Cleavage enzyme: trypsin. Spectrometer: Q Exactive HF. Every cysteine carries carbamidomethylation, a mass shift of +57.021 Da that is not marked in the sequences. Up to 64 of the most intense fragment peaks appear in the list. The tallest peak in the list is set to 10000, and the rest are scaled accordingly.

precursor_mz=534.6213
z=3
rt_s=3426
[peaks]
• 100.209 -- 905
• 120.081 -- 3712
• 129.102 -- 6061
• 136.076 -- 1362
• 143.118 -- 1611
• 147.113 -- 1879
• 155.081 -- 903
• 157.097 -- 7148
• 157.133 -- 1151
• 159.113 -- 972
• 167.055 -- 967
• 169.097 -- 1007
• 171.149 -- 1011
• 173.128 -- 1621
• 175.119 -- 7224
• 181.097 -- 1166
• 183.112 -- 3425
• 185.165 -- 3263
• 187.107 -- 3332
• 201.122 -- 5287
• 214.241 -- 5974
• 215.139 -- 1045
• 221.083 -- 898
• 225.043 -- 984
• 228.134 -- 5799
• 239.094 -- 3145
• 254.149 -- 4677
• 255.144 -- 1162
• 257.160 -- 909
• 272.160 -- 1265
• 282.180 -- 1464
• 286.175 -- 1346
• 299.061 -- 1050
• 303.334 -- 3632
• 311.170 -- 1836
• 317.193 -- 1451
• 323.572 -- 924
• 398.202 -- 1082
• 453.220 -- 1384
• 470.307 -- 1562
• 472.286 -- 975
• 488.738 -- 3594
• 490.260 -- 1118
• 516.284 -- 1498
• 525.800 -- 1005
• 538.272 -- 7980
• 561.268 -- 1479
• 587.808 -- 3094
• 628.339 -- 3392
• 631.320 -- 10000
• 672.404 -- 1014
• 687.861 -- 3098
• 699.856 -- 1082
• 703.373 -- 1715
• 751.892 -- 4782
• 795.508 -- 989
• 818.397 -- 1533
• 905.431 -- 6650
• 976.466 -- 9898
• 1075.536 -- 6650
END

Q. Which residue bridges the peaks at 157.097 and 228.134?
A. The gap equals 71.037 and corresponds to alanine (A), which has a residue mass of 71.037.

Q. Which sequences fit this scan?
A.
  VGALSVVASDKEEAAR: confident, 99%

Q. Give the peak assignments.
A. 129.102 is a2+, 157.097 is b2+, 159.113 is int. SV-CO, 169.097 is int. SV-H2O, 173.128 is int. LS-CO, 175.119 is y1+, 183.112 is int. LS-H2O, 187.107 is int. SV, 201.122 is int. LS, 228.134 is b3+, 254.149 is int. ALS-H2O, 272.160 is int. ALS, 286.175 is int. SVV, 317.193 is y3+, 453.220 is y8++, 488.738 is y9++, 538.272 is y10++, 587.808 is y11++, 631.320 is y12++, 687.861 is y13++, 703.373 is y6+, 751.892 is y15++, 818.397 is y7+, 905.431 is y8+, 976.466 is y9+, 1075.536 is y10+

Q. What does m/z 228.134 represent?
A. The peak at m/z 228.134 is the ion b3+, which here means the first 3 residues (VGA), charge 1+.

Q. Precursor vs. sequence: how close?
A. The computed m/z is 534.6213; the error is therefore 0.0 ppm.

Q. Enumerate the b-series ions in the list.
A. b2 and b3.